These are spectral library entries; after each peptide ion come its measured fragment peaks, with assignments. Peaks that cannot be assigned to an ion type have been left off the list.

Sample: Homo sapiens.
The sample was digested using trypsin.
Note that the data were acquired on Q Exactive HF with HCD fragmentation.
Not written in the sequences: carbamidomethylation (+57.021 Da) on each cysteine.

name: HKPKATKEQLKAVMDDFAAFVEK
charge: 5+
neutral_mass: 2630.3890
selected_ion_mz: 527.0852
mz: [191.118, 200.139, 219.113, 229.118, 247.074, 248.151, 258.145, 261.650, 266.161, 276.156, 290.150, 297.166, 318.181, 362.102, 375.223, 396.250, 487.297, 522.292, 569.319, 581.336, 593.329, 607.662, 645.384, 656.680, 664.367, 730.438, 730.943, 795.956, 811.431, 910.984]
I: [21, 6, 19, 6, 6, 18, 27, 8, 49, 34, 19, 7, 6, 10, 37, 6, 11, 53, 19, 6, 100, 97, 6, 9, 72, 6, 8, 6, 6, 17]
ann: ["FA-CO internal", "KA internal", "FA internal", "VE internal", "MD internal", "b2-H2O", "y2-H2O", "y4²⁺", "b2", "y2", "FAA internal", "y5²⁺", "AFV internal", "MDD internal", "y3", "b7²⁺", "b13³⁺", "y4", "b15³⁺", "b10²⁺", "y5", "b16³⁺", "b11²⁺", "b17³⁺", "y6", "b13²⁺", "b13²⁺ isotope", "b14²⁺", "y7", "b16²⁺"]
Estimated confidence: 0.99

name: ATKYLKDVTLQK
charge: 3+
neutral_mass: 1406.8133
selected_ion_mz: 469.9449
mz: [129.103, 130.087, 136.077, 145.097, 147.113, 489.303, 554.323, 588.370, 618.372, 668.892, 703.396]
I: [100, 10, 9, 11, 19, 10, 8, 9, 11, 12, 16]
ann: ["y1-H2O", "y1-NH3", "Imm-Y", "a2", "y1", "y4", "y9²⁺", "y5", "y10²⁺", "y11²⁺", "y6"]
Estimated confidence: 0.99

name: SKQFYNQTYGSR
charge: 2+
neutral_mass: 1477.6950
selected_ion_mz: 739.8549
mz: [136.075, 216.134, 326.183, 344.193, 482.234, 711.344, 825.382, 988.444, 1135.518, 1263.570]
I: [22, 67, 21, 31, 18, 22, 53, 64, 100, 71]
ann: ["Imm-Y", "b2", "b3-H2O", "b3", "y4", "y6", "y7", "y8", "y9", "y10"]
Estimated confidence: 0.99